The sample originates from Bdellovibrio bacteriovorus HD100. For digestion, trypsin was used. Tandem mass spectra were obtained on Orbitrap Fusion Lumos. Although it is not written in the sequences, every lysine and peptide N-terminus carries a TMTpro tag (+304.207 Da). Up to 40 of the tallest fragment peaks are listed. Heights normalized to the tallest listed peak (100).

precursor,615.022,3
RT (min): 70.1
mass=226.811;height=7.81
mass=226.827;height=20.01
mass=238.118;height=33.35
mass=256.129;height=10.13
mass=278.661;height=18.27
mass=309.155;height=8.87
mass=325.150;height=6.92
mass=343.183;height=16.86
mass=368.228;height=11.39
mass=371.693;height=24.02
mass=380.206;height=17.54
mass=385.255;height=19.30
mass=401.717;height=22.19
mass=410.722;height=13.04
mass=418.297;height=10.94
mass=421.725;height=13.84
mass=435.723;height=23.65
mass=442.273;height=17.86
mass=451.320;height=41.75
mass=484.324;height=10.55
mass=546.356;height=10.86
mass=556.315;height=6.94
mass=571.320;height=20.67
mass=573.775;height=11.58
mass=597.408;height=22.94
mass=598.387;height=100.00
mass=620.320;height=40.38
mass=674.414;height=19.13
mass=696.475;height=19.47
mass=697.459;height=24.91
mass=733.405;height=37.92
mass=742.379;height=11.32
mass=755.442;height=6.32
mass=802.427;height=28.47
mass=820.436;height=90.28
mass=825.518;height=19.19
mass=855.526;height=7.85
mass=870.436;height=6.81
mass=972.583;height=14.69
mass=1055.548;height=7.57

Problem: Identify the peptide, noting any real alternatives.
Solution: EGEISPASAVFK
Match probability: 99%

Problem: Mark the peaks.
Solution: 238.118 is SPA-H2O internal, 256.129 is SPA internal, 451.320 is y1, 598.387 is y2, 620.320 is b3, 697.459 is y3, 733.405 is b4, 802.427 is b5-H2O, 820.436 is b5, 855.526 is y5
Probable second peptide in the scan: HNEGQFEVLVPLR, 3+, precursor 614.68. Ions: 385.255 is y3, 484.324 is y4, 556.315 is b2, 597.408 is y5, 696.475 is y6, 742.379 is b4, 825.518 is y7, 870.436 is b5, 972.583 is y8